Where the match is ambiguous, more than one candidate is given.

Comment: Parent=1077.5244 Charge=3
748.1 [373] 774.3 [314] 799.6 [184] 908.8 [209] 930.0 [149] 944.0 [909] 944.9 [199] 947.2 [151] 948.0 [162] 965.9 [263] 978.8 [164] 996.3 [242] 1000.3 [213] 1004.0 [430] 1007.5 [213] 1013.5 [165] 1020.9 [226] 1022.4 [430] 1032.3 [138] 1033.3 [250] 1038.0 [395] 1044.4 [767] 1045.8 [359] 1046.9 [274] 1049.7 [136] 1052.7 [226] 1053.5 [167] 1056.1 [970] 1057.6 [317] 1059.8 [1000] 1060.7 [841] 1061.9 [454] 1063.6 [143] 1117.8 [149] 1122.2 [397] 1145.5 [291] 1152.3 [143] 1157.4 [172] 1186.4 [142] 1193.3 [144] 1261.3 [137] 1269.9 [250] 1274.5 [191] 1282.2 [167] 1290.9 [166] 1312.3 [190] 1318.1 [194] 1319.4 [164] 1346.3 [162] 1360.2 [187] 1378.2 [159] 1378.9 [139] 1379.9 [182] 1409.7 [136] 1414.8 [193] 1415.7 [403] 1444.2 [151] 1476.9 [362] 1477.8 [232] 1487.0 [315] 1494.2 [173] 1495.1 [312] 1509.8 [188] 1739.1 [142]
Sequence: AFTM[Oxidation]LLESAEDTALDIPDAANQLAYFLDR (60%)
Precursor neutral mass: 3229.551 Da
Peaks accounted for: 1004.0 y18++, 1269.9 y23++, 1509.8 b14, 1414.8 b26++, 1007.5 y8-H2O

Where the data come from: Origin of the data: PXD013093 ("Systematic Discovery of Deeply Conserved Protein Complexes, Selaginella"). organism=Selaginella moellendorffii. Conditions of this sample: run type: fraction series; material: green tissue; extract: native protein extract, size exclusion chromatography; fraction: SEC fraction 06. Proteolysis was carried out with trypsin. Spectra from Orbitrap Fusion Lumos. Fragment masses are of low resolution, good to about 0.5 m/z.